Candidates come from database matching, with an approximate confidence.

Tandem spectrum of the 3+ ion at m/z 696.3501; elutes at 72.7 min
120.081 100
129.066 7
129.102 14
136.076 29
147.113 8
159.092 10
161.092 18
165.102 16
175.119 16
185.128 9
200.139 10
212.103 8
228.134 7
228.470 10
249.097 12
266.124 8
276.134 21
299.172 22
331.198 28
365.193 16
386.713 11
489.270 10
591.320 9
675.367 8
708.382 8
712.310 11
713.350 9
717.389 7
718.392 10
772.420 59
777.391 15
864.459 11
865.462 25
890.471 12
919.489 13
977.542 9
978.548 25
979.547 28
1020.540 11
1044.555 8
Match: FQYCVAVGAQTFPSVSAPSK - 0.90
Monoisotopic mass: 2086.0194 Da
Mass error: +4.4 ppm
Intensity explained: 50%
Bond coverage: 9 of 19
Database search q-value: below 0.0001
Species: Homo sapiens
Precursor neutral mass: 2086.028 Da
Residues the ladder does not order: F1-Q2, Y3-A6, V7-Q10, S14-V15, S16-A17, P18-S19
Marked peaks:
| m/z | ion |
|---|---|
| 147.113 | y1 |
| 331.198 | y3 |
| 489.270 | y5 |
| 675.367 | y7 |
| 772.420 | y8 |
| 386.713 | y8++ |
| 919.489 | y9 |
| 1020.540 | y10 |
| 276.134 | b2 |
| 712.310 | b6 |
| 129.102 | y1-H2O |
| 129.066 | internal GA |
| 228.134 | internal AVG |
| 120.081 | F immonium |
| 136.076 | Y immonium |
Probably mixed in: LANILFTQELAR (2+, m/z 694.90): y1 175.119, b2 185.128, b3 299.172, y6 717.389, y7 864.459, y8 977.542

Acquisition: Organism: Homo sapiens. Sample details: strain: HEK-293T; material: nuclear extract; extract: mNeonGreen-Trap immunoprecipitation. The sample was digested using trypsin. Measured on Orbitrap Exploris 480 (HCD).